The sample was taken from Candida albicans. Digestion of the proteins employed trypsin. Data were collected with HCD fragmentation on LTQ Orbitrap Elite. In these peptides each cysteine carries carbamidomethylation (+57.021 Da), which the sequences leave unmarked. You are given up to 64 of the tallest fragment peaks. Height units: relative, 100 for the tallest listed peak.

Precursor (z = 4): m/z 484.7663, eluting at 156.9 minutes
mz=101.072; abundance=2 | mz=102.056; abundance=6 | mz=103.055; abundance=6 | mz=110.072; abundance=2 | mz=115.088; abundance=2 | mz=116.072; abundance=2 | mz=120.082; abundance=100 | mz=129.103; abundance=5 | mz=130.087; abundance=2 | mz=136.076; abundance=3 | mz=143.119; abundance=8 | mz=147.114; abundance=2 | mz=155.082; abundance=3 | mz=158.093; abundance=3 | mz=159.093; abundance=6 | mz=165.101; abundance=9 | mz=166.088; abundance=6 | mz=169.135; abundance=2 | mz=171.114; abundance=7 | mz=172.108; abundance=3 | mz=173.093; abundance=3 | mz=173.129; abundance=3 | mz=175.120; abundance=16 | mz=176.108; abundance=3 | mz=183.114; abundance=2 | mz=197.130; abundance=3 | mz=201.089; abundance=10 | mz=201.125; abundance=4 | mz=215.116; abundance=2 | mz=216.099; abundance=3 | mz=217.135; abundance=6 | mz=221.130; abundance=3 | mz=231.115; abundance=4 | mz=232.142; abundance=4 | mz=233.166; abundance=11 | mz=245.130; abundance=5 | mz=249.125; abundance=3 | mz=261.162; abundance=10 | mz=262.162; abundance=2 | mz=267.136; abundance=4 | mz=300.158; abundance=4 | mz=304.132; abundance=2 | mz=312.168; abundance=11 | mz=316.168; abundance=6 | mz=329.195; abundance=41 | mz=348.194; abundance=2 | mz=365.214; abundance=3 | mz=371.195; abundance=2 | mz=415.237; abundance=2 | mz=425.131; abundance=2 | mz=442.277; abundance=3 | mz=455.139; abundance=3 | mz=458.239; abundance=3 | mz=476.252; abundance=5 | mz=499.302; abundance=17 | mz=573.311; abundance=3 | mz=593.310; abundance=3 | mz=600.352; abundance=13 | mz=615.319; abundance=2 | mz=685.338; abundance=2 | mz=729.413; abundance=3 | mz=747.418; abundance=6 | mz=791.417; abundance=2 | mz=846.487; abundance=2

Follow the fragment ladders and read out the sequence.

With m/z 484.7663 and charge 4+, the precursor has a neutral mass of 1935.036 Da.

With water plus a proton (19.018) as the starting point, the y ladder from the C-terminus reads:
y1 175.120: +156.102 = R
y2 232.142: +57.022 = G
y3 329.195: +97.053 = P
y4 442.277: +113.082 = L/I
y5 499.302: +57.025 = G
y6 600.352: +101.050 = T
y7 747.418: +147.066 = F
y8 846.487: +99.069 = V
The whole peptide (MH+) lies 1089.56 above the last y ion, matching unidentified residues

b ions, from the N-terminus, starting at a proton (1.007):
b2 261.162: +260.155 = a mass that would fit F + L/I
b3 348.194: +87.032 = S
b4 476.252: +128.058 = Q
b5 573.311: +97.059 = P
b7 791.417: +218.106 = a mass that would fit A + F

Joining the ladders at b 791.417 and y 846.487: 299.15 = a mass that would fit L/I + W

That gives {260.155}SQP{218.106}{299.15}VFTGLPGR; these steps do not settle the rest. L stands for leucine or isoleucine, which have the same mass.

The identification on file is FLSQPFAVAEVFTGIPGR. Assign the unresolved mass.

260.155 = FL (calculated 260.152)
218.106 = FA (calculated 218.106)
299.15 = VAE (calculated 299.148)
Calculated mass 1935.025 Da; observed 1935.036 Da.

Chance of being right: 0.99
Fragment matches: 101.07: Q immonium, 102.06: E immonium, 120.08: F immonium, 143.12: internal AV-CO, 155.08: internal PG, 158.09: y_1-NH3, 165.10: y_3 2+, 171.11: internal AV, 173.09: internal AE-CO, 173.13: internal LS-CO, 175.12: y_1, 183.11: internal LS-H2O, 201.09: internal AE, 201.13: internal LS, 215.12: y_2-NH3, 216.10: internal SQ, 217.14: internal PF-CO, 221.13: internal FT-CO, 231.12: internal FT-H2O, 232.14: y_2, 233.17: a_2, 245.13: internal PF, 249.13: internal FT, 261.16: b_2, 300.16: internal VAE, 312.17: y_3-NH3, 316.17: internal PFA, 329.20: y_3, 348.19: b_3, 371.20: internal AVAE, 415.24: y_8-NH3 2+, 442.28: y_4, 458.24: b_4-H2O, 476.25: b_4, 499.30: y_5, 573.31: b_5, 600.35: y_6, 615.32: internal PFAVAE, 729.41: y_7-H2O, 747.42: y_7, 791.42: b_7, 846.49: y_8